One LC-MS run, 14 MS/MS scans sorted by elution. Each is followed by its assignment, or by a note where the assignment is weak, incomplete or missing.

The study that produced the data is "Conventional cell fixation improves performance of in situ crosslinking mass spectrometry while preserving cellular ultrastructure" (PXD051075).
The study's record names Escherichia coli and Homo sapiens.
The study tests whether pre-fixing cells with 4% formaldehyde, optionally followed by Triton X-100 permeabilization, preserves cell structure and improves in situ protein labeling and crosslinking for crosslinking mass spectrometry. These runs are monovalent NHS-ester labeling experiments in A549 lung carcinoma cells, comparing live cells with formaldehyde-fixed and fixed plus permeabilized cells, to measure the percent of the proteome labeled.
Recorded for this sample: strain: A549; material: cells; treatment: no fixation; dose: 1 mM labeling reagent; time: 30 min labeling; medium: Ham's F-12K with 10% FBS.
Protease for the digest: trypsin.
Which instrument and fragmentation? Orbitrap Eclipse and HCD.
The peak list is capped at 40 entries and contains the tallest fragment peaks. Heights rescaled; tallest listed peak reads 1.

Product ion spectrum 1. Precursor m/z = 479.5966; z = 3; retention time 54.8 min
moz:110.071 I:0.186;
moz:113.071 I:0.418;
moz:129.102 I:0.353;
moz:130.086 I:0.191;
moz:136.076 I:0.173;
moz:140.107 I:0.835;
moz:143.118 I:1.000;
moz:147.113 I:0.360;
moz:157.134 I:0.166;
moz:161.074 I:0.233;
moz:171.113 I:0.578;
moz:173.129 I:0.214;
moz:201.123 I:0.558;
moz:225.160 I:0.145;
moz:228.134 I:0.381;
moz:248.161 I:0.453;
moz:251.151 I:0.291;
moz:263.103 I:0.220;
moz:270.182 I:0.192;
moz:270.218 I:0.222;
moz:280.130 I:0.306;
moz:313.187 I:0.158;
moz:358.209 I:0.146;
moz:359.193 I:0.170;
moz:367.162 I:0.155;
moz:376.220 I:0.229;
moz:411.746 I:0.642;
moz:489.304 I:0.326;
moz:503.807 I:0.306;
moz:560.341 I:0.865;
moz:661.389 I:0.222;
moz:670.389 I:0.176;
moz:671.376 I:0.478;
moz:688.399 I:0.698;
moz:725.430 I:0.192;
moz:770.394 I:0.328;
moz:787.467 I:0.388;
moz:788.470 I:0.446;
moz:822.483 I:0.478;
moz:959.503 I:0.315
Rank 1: EDSVK[Propionyl]PGAHLTVK (uncertain, 40%)
Peak annotations:
mz,ion
147.113,y1 +K
725.430,y7
822.483,y8 +P
411.746,y8++
503.807,y9++ +K[Propionyl]
129.102,y1-H2O
130.086,y1-NH3
110.071,Imm-H

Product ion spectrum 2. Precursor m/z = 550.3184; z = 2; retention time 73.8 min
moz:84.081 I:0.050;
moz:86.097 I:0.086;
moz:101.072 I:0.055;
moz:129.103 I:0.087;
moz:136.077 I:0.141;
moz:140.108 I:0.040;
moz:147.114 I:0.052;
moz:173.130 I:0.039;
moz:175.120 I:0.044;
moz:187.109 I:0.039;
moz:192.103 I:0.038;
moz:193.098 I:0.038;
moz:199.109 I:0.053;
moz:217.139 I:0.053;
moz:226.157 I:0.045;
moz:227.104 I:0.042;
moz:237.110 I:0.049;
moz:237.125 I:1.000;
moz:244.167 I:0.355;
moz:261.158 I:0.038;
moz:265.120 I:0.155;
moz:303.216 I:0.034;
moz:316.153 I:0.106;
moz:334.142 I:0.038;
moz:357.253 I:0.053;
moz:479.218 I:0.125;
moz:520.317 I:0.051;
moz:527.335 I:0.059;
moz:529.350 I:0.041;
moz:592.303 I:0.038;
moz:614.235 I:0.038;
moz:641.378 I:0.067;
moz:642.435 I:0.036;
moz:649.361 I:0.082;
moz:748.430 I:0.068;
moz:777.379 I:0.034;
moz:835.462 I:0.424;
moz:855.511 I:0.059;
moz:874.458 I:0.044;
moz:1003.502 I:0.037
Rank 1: MLTINPAK[Propionyl]R (outside chance, 35%)
Peak annotations:
mz,ion
175.120,y1 +R
527.335,y4 +PAK[Propionyl]
641.378,y5 +N
855.511,y7 +TI
217.139,a2
86.097,Imm-L/I

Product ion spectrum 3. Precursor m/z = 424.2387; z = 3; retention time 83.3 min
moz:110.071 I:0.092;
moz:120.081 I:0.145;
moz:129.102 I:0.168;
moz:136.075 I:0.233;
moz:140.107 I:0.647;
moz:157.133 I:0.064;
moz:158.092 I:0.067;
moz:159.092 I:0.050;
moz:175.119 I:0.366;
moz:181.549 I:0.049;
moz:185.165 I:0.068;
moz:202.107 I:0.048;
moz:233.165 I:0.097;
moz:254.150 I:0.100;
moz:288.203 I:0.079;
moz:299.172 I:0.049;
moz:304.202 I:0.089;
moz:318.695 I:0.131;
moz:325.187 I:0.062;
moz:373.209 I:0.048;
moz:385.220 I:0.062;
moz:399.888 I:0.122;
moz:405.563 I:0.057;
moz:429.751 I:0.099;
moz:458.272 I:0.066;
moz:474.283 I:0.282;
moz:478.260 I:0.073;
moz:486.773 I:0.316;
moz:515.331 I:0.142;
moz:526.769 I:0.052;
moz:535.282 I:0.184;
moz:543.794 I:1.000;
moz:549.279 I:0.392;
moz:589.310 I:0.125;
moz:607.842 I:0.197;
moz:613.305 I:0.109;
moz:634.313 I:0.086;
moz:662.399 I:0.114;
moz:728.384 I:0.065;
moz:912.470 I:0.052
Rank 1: K[Propionyl]NNLRDWLR (favoured, 75%); alternatively [Propionyl]-KNNLRDWLR (outside chance, 15%)
The doubt is over which residue is modified.
Peak annotations, assuming the first:
mz,ion
175.119,y1 +R
288.203,y2 +L
474.283,y3 +W
589.310,y4 +D
373.209,y5++ +R
429.751,y6++ +L
486.773,y7++ +N
543.794,y8++ +N
299.172,b2 +K[Propionyl]N
158.092,y1-NH3
728.384,y5-NH3
478.260,y7-NH3++
535.282,y8-NH3++
157.133,a1
385.220,a3
159.092,Imm-W

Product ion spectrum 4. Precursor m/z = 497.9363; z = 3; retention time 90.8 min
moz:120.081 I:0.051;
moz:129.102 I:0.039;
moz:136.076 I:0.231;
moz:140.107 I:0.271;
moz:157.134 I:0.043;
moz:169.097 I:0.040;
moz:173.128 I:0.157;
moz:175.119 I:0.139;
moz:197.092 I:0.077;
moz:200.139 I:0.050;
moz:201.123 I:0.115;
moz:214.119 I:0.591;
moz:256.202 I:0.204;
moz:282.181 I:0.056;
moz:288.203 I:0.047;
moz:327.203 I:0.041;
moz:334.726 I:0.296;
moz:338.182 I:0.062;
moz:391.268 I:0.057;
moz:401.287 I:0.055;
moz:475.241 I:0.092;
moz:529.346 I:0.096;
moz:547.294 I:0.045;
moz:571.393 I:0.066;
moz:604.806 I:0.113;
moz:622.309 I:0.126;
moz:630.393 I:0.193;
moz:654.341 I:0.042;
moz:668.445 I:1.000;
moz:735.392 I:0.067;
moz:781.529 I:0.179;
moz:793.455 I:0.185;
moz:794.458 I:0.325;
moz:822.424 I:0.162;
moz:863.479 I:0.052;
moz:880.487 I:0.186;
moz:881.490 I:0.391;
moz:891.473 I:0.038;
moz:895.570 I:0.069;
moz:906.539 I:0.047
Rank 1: K[Propionyl]VDSK[Propionyl]SLFHYR (probable, 85%); alternatively [Propionyl]-KVDSK[Propionyl]SLFHYR (outside chance, 5%)
The doubt is over which residue is modified.
Peak annotations, assuming the first:
mz,ion
175.119,y1 +R
338.182,y2 +Y
475.241,y3 +H
622.309,y4 +F
735.392,y5 +L
822.424,y6 +S
547.294,y8++ +SK[Propionyl]
604.806,y9++ +D
654.341,y10++ +V
157.134,a1
256.202,a2
120.081,Imm-F
136.076,Imm-Y

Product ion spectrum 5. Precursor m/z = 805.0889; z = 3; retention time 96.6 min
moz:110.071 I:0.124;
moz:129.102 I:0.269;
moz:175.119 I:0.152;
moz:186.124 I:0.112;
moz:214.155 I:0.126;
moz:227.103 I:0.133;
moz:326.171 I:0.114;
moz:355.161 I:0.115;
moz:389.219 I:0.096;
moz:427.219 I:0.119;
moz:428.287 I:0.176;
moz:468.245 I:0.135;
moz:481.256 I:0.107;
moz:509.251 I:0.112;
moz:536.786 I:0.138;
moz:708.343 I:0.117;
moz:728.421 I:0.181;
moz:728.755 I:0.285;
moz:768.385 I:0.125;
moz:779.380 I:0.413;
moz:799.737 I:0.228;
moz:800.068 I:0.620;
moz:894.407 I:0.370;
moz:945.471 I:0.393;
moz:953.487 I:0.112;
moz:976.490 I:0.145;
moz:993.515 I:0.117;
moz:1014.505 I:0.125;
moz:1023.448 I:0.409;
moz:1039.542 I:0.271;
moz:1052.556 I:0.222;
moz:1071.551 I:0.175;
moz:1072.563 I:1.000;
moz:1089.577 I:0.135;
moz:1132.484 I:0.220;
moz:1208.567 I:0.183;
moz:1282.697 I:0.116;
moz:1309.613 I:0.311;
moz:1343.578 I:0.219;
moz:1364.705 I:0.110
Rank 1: QPPDRNK[Propionyl]FTSIPDAMDIVLAK picked at isotope +1 (outside chance, 35%)
Peak annotations:
mz,ion
1072.563,y10
536.786,y10++
708.343,b6
1039.542,b8 +K[Propionyl]F
129.102,y1-H2O
768.385,b13-NH3++

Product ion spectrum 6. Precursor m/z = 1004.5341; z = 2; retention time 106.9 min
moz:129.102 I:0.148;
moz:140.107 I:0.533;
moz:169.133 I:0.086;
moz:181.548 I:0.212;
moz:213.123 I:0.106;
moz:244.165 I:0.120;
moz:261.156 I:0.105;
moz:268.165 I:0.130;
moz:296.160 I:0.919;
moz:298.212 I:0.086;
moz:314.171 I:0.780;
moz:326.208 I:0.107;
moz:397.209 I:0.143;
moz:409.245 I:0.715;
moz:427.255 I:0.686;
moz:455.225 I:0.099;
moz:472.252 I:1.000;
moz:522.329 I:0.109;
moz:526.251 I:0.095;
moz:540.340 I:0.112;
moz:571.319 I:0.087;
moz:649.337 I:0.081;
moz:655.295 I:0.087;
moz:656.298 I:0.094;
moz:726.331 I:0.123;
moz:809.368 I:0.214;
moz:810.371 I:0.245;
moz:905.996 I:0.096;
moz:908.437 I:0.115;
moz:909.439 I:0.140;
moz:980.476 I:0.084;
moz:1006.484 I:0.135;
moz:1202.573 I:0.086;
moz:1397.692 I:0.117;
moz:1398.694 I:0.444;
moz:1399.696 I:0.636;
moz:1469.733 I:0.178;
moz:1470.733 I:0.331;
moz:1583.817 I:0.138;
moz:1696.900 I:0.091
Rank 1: EK[Propionyl]LIAPVAEEEATVPNNK (outside chance, 35%)
Peak annotations:
mz,ion
261.156,y2 +NK
472.252,y4 +PN
571.319,y5 +V
1397.692,y13
314.171,b2 +EK[Propionyl]
427.255,b3 +L
540.340,b4 +I
129.102,y1-H2O
455.225,y4-NH3
296.160,b2-H2O
409.245,b3-H2O
522.329,b4-H2O
268.165,int(APV)
298.212,int(K[Propionyl]L)
397.209,int(PVAE)
526.251,int(PVAEE)
655.295,int(PVAEEE)

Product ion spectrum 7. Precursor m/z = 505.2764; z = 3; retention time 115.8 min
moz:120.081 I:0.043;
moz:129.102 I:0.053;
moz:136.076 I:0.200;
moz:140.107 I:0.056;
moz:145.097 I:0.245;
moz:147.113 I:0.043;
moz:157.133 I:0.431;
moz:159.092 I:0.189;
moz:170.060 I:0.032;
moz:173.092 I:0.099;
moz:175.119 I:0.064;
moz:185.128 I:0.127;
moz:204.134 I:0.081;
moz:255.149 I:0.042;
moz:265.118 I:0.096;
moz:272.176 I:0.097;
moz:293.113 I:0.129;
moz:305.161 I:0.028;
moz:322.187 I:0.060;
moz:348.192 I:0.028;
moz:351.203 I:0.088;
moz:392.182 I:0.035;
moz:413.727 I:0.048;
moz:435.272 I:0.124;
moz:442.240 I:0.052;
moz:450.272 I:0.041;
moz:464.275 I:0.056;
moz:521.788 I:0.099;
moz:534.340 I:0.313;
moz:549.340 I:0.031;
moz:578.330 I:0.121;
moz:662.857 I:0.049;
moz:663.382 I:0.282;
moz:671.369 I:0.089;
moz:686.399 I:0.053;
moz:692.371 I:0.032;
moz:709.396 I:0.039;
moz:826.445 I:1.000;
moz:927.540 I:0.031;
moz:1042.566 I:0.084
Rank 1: TAWLDGK[Propionyl]HVVFGK (probable, 90%)
Peak annotations:
mz,ion
147.113,y1 +K
204.134,y2 +G
351.203,y3 +F
450.272,y4 +V
549.340,y5 +V
686.399,y6 +H
927.540,y8 +GK[Propionyl]
464.275,y8++
1042.566,y9 +D
521.788,y9++
578.330,y10++ +L
671.369,y11++ +W
173.092,b2 +TA
129.102,y1-H2O
662.857,y11-NH3++
145.097,a2
120.081,Imm-F
159.092,Imm-W

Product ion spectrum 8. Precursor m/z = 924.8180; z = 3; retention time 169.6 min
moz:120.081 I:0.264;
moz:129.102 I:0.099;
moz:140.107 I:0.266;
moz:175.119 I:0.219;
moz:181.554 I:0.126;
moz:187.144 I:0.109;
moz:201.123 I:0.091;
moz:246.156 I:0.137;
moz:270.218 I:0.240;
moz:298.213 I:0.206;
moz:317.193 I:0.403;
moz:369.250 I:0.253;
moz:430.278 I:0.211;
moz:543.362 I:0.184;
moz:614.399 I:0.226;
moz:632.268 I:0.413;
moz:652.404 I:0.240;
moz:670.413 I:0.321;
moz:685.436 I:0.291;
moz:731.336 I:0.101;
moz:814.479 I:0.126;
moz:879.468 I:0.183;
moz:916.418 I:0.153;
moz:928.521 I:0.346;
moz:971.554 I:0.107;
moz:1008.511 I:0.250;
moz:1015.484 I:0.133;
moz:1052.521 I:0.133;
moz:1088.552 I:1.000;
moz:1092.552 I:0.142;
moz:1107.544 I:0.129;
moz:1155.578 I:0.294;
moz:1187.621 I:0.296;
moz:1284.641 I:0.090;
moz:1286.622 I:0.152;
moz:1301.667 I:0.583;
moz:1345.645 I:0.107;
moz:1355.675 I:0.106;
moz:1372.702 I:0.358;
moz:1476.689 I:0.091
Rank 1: K[Propionyl]LASLTPGFSGADVANVC[Carbamidomethyl]NEAALIAAR (uncertain, 55%); alternatively [Propionyl]-KLASLTPGFSGADVANVC[Carbamidomethyl]NEAALIAAR (outside chance, 35%)
The doubt is over which residue is modified.
Peak annotations, assuming the first:
mz,ion
175.119,y1 +R
246.156,y2 +A
317.193,y3 +A
430.278,y4 +I
543.362,y5 +L
614.399,y6 +A
685.436,y7 +A
814.479,y8 +E
928.521,y9 +N
1088.552,y10 +C[Carbamidomethyl]
1187.621,y11 +V
1372.702,y13 +AN
298.213,b2 +K[Propionyl]L
369.250,b3 +A
670.413,b6 +SLT
971.554,b9 +PGF
1301.667,b13
1355.675,y13-NH3
652.404,b6-H2O
1284.641,b13-NH3
270.218,a2
201.123,int(SL)
120.081,Imm-F

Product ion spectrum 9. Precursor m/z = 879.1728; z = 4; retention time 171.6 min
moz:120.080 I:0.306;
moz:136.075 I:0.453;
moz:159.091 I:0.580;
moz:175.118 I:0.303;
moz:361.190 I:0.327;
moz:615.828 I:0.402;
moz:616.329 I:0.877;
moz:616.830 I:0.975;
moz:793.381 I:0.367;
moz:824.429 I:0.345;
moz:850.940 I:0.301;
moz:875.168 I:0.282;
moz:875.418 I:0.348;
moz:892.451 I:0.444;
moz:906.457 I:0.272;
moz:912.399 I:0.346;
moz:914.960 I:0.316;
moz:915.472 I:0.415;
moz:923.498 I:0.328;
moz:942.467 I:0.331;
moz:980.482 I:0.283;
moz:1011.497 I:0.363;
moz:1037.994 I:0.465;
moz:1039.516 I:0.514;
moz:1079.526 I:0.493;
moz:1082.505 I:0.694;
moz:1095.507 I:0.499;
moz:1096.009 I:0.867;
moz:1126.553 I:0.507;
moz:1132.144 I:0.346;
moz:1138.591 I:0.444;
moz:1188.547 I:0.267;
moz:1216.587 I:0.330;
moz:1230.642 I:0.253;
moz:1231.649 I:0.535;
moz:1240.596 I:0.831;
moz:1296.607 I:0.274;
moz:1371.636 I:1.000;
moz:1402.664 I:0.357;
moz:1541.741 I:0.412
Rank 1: YPIEHGIITNWDDMEK[Propionyl]IWHHTFYNELR (uncertain, 40%)
Peak annotations:
mz,ion
175.118,y1 +R
942.467,y7
1079.526,y8 +H
1216.587,y9 +H
1402.664,y10 +W
914.960,y13++ +EK[Propionyl]I
980.482,y14++ +M
1037.994,y15++ +D
1095.507,y16++ +D
1188.547,y17++ +W
923.498,b8
1138.591,b10 +TN
120.080,Imm-F
136.075,Imm-Y
159.091,Imm-W
1096.009,y16++ isotope

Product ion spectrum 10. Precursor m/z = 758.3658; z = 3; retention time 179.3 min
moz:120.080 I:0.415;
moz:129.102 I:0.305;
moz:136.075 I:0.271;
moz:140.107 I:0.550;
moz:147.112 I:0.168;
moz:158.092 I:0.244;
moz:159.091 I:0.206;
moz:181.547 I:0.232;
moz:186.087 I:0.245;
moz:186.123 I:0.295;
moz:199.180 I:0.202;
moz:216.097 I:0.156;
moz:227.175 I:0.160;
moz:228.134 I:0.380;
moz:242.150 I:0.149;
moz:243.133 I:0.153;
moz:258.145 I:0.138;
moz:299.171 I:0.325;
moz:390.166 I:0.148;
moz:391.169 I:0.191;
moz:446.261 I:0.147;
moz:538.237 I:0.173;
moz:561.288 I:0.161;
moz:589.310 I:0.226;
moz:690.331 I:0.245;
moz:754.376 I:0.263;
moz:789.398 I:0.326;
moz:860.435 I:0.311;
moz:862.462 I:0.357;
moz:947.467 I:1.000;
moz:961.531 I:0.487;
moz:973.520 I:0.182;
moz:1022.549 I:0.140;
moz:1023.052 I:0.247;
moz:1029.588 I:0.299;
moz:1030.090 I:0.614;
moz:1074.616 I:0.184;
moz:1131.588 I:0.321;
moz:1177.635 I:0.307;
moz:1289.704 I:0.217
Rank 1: NALESYAFNMK[Propionyl]SAVEDEGLK picked at isotope +1 (probable, 90%)
Peak annotations:
mz,ion
147.112,y1 +K
446.261,y4 +EGL
561.288,y5 +D
690.331,y6 +E
789.398,y7 +V
860.435,y8 +A
947.467,y9 +S
1131.588,y10 +K[Propionyl]
186.087,b2 +NA
299.171,b3 +L
129.102,y1-H2O
158.092,a2
258.145,int(SAV)
120.080,Imm-F
136.075,Imm-Y

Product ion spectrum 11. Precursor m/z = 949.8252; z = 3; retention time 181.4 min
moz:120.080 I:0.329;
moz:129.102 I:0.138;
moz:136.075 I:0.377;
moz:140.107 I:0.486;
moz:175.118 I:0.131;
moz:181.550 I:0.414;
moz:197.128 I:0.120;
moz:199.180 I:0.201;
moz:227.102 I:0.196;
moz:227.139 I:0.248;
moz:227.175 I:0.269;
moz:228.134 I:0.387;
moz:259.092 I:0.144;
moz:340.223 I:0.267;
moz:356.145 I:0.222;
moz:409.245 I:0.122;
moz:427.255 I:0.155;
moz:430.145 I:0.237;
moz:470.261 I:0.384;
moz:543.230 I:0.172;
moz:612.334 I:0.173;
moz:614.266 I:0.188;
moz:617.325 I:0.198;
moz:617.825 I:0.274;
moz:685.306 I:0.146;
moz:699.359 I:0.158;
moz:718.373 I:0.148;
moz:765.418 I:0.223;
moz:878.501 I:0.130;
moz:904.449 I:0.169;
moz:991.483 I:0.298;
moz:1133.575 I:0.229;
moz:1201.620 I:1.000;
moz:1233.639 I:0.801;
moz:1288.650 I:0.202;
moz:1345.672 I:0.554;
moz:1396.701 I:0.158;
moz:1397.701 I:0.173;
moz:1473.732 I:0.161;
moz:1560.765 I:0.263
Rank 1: VQVEYKGETK[Propionyl]TFFPEEISSMVLTK picked at isotope +1 (outside chance, 25%); alternatively VQVEYK[Propionyl]GETKTFFPEEISSMVLTK picked at isotope +1 (outside chance, 15%)
The doubt is over which residue is modified.
Peak annotations, assuming the first:
mz,ion
765.418,y7
878.501,y8 +I
1233.639,y11 +PEE
617.325,y11++
228.134,b2 +VQ
129.102,y1-H2O
1201.620,b10-NH3
356.145,int(PEE)
120.080,Imm-F
136.075,Imm-Y
617.825,y11++ isotope

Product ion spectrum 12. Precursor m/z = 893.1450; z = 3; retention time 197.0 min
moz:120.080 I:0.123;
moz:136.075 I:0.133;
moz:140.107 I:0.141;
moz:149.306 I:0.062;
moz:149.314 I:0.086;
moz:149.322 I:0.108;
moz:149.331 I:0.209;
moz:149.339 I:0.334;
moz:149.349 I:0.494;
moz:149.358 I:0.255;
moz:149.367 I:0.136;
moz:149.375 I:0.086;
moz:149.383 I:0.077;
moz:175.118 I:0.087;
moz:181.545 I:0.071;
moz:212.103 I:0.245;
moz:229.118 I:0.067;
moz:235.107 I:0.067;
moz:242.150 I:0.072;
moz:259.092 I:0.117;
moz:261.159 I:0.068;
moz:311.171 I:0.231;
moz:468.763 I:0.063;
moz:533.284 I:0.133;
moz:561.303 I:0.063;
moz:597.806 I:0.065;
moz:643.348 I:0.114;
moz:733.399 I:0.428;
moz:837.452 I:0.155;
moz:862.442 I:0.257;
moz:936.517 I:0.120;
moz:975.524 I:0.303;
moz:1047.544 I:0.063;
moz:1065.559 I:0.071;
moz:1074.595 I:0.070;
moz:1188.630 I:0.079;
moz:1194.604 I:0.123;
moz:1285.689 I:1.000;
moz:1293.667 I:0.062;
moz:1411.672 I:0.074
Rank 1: none found

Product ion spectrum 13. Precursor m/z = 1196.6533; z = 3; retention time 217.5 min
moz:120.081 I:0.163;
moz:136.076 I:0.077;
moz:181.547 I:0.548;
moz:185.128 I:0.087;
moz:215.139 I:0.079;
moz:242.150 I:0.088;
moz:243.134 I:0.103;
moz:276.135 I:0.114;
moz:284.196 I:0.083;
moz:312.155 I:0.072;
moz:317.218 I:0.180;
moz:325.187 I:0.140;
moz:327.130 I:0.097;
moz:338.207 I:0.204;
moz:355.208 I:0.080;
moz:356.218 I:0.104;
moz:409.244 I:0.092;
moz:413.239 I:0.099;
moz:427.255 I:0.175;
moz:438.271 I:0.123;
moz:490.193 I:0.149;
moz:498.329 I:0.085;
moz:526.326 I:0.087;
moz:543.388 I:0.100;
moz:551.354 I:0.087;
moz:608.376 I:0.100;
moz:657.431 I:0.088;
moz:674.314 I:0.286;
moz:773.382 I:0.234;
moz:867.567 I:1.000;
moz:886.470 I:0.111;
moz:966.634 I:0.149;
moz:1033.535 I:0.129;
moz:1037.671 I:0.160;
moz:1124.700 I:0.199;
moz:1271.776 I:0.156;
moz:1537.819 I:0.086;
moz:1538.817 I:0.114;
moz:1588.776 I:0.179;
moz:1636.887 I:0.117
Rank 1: ELLAVPDNYK[Propionyl]VIFLQGGGC[Carbamidomethyl]GQFSAVPLNLIGLK picked at isotope +1 (uncertain, 40%)
Peak annotations:
mz,ion
317.218,y3 +GLK
543.388,y5 +LI
657.431,y6 +N
867.567,y8 +PL
966.634,y9 +V
1037.671,y10 +A
1124.700,y11 +S
1271.776,y12 +F
243.134,b2 +EL
356.218,b3 +L
427.255,b4 +A
526.326,b5 +V
338.207,b3-H2O
409.244,b4-H2O
215.139,a2
498.329,a5
185.128,int(LA)
242.150,int(LQ)
276.135,int(QF)
284.196,int(K[Propionyl]V)
312.155,int(VPD)
325.187,int(PLN)
327.130,int(PDN)
438.271,int(PLNL)
490.193,int(PDNY)
551.354,int(PLNLI)
608.376,int(PLNLIG)
674.314,int(PDNYK[Propionyl])
773.382,int(PDNYK[Propionyl]V)
120.081,Imm-F
136.076,Imm-Y

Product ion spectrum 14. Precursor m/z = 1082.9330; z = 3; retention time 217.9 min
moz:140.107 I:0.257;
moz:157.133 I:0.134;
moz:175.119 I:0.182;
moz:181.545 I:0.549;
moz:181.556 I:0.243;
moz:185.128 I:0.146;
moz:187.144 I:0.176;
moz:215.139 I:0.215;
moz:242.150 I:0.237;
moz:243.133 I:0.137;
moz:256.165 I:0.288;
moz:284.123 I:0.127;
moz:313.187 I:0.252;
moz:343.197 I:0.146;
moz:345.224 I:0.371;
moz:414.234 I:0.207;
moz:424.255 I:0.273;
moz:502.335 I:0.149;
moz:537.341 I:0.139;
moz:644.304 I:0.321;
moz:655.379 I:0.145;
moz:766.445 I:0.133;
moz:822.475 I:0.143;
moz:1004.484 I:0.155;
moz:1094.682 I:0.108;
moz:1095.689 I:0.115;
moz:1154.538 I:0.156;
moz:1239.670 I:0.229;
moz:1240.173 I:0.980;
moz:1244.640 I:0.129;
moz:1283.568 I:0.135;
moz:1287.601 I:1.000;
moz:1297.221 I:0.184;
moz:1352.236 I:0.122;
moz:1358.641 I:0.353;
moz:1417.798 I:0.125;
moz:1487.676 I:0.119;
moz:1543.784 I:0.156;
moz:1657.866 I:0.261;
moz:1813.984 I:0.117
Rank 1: TLQALQIPAAK[Carbamidomethyl]LEGVLAEVAQHYQDTLIR (outside chance, 30%)
Peak annotations:
mz,ion
175.119,y1 +R
502.335,y4 +TLI
1244.640,y10
1543.784,y13 +AEV
1240.173,y22++
215.139,b2 +TL
343.197,b3 +Q
414.234,b4 +A
655.379,b6 +LQ
1352.236,y24-NH3++
1417.798,b13-NH3
187.144,a2
313.187,int(LQA)